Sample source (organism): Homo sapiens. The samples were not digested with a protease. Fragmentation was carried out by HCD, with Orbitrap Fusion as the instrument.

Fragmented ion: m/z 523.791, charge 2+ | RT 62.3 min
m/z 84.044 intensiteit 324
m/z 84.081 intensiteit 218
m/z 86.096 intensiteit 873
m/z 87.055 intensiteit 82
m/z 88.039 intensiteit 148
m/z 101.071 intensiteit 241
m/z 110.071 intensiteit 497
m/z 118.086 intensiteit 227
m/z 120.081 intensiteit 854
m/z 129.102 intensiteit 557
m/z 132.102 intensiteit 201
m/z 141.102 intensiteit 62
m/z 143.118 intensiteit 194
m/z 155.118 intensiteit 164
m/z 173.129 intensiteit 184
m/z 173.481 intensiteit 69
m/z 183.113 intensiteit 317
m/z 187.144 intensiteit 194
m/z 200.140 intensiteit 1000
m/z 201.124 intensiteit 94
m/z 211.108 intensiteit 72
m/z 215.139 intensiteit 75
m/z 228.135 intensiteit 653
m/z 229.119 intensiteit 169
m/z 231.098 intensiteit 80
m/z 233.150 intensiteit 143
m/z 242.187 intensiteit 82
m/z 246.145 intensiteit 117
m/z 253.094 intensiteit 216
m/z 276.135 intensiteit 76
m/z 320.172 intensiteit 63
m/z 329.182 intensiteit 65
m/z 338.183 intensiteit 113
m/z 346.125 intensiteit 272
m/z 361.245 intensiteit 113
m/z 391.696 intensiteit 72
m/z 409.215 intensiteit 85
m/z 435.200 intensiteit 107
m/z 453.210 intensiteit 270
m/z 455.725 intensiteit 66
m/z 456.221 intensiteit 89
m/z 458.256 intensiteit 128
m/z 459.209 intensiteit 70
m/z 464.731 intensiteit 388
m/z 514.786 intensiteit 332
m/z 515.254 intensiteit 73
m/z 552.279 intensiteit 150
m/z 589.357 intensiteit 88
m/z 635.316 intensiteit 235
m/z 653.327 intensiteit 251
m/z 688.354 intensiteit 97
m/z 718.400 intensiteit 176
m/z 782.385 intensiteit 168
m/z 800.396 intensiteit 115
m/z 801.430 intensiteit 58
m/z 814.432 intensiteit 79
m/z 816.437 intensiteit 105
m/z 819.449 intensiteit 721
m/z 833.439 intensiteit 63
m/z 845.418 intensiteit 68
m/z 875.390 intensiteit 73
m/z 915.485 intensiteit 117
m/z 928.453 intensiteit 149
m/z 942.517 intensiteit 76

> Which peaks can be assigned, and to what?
{"132.10": "y1", "233.15": "y2", "361.25": "y3", "589.36": "y5", "718.40": "y6", "819.45": "y7", "228.14": "b2", "329.18": "b3", "814.43": "b7", "915.49": "b8", "215.14": "y2-H2O", "801.43": "y7-H2O", "458.26": "y8-NH3(2+)", "211.11": "b2-NH3", "87.06": "a1", "200.14": "a2", "514.79": "prec-H2O(2+)", "346.13": "TED internal", "459.21": "LTED internal", "84.04": "imm. E-H2O", "84.08": "imm. K-NH3", "86.10": "imm. L/I", "88.04": "imm. D"}

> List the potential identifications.
NLTEDLKTI (firm)
Probably mixed in: SIHDVTFQV/2 at m/z 523.27, with y1 118.09, b2 201.12, y2 246.15, b3 338.18, b4 453.21, b5 552.28, b6 653.33, b7 800.40, y7 845.42, b8 928.45